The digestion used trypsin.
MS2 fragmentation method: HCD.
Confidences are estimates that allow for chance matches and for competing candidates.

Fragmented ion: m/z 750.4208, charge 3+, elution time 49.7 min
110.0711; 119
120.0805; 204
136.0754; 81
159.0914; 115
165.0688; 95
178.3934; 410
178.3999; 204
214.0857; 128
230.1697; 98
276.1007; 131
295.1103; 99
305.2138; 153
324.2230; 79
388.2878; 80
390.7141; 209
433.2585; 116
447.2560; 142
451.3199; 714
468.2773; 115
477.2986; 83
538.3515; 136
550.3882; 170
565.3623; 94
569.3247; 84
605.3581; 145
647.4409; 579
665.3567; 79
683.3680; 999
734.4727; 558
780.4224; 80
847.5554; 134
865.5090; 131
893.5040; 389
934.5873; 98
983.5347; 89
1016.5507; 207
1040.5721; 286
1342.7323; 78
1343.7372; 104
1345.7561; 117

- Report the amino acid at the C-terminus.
  The residue is lysine (K).

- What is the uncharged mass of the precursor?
  It is 2248.241 Da, since (m/z − 1.00728) × 3 gives that value.

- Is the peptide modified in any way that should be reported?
  Affirmative: a TMTpro tag on the N-terminus, oxidation on M7 and a TMTpro tag on K14.

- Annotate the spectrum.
  * 451.3199 = y1
* 550.3882 = y2
* 647.4409 = y3
* 324.2230 = y3(2+)
* 734.4727 = y4
* 847.5554 = y5
* 934.5873 = y6
* 468.2773 = b1
* 569.3247 = b2
* 683.3680 = b3
* 780.4224 = b4
* 893.5040 = b5
* 1040.5721 = b6
* 665.3567 = b3-H2O
* 865.5090 = a5
* 276.1007 = internal M(+15.99)Q
* 295.1103 = internal FM(+15.99)
* 120.0805 = F immonium
* 136.0754 = Y immonium
* 305.2138 = whole tag

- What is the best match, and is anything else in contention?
  (+304.21)-YTNPLFM(+15.99)QSISPVK(+304.21)
Estimated confidence: almost certain, 99%
Alternative assignments: none

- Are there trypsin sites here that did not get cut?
  Zero missed sites.

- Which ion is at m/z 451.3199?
  mz=451.3199; ion=y1; description=the last residue (K), charge 1+

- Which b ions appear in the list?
  b1, b2, b3, b4, b5 and b6.

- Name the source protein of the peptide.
  SRP-independent targeting protein 3 (PHO88, P38264), residues 115 to 128.